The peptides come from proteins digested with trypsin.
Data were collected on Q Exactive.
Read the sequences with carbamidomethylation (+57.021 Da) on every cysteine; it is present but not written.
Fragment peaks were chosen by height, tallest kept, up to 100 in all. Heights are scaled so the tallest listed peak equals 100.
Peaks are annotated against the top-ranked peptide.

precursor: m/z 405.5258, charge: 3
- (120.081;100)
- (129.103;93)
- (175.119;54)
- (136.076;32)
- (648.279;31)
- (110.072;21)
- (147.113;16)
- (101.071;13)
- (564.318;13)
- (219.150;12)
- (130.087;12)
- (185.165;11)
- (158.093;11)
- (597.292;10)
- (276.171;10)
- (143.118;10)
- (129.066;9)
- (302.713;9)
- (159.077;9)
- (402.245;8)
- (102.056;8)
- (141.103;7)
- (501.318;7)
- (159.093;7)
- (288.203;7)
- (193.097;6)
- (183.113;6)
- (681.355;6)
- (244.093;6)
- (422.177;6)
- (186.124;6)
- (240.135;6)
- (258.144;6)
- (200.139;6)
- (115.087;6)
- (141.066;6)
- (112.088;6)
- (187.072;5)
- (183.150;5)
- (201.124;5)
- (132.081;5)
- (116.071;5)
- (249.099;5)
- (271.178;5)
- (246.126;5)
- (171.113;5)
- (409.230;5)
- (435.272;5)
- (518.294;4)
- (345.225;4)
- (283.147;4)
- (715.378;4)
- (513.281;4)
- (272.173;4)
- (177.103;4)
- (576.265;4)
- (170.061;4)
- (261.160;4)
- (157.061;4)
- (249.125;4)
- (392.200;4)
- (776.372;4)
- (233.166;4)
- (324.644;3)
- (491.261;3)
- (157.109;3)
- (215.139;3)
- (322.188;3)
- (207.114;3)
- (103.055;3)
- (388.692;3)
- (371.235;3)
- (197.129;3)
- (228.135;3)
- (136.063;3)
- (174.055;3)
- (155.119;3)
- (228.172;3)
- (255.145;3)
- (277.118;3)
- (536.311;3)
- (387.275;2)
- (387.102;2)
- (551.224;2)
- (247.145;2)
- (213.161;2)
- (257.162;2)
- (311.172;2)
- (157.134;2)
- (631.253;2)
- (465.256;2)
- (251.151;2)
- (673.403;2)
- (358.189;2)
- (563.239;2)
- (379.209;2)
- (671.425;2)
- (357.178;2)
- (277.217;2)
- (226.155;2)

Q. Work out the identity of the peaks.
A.
175.119 → y(1) +R
422.177 → y(3) +SC
551.224 → y(4) +E
648.279 → y(5) +P
324.644 → y(5)++
776.372 → y(6) +K
388.692 → y(6)++
129.066 → b(2) +AG
157.109 → y(1)-H2O
158.093 → y(1)-NH3
631.253 → y(5)-NH3
101.071 → a(2)
102.056 → Imm-E
112.088 → Imm-R-NH3
120.081 → Imm-F
136.076 → Imm-Y

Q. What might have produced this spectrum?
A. AGYFKPESCR (secure, 99%)

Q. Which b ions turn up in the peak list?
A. b2.

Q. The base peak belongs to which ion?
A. m/z 120.081, ion Imm-F, the immonium ion of phenylalanine.

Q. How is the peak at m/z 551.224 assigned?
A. You are looking at y(4) at m/z 551.224, which corresponds to the last 4 residues (ESCR), charge 1+.

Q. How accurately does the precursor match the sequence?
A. That is an error of +0.5 ppm, since the calculated m/z is 405.5256.